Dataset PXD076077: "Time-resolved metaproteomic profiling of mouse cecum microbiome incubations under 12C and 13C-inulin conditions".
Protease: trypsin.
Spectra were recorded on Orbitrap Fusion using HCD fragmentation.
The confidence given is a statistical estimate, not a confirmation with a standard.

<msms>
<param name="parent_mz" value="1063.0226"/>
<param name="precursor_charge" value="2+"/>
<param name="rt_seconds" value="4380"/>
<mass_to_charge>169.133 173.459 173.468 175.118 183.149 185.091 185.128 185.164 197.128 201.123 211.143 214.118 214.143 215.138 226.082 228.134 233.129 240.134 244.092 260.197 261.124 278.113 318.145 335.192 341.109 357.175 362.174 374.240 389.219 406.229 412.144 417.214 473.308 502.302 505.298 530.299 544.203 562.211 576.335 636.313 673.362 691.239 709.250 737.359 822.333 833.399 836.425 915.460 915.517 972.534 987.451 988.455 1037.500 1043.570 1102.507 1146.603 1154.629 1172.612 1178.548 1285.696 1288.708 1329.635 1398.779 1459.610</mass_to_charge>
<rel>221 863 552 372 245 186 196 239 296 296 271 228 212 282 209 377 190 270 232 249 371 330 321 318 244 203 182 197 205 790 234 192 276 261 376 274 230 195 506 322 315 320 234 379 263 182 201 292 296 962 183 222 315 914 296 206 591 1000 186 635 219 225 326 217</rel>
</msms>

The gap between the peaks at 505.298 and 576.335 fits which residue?
Subtraction gives 71.037, which matches the residue mass of alanine (A) (71.037).

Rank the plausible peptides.
1) EADYTM[Oxidation]LLEAGPEIAVASTK	99%

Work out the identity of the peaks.
- 1172.612: y12
- 972.534: y10
- 1043.570: y11
- 406.229: y4
- 1285.696: y13
- 576.335: y6
- 505.298: y5
- 1398.779: y14
- 335.192: y3
- 915.517: y9
- 822.333: b7-H2O
- 709.250: b6-H2O
- 562.211: b5-H2O
- 362.174: internal TM[Oxidation]L

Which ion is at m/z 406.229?
The annotation at m/z 406.229 is y4, which stands for the last 4 residues (ASTK), charge 1+.

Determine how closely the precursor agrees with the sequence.
Theory gives m/z 1063.0221; the error is then +0.5 ppm.

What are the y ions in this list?
y3, y4, y5, y6, y9, y10, y11, y12, y13 and y14.

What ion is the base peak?
The m/z 1172.612 peak is y12, meaning the last 12 residues (EAGPEIAVASTK), charge 1+.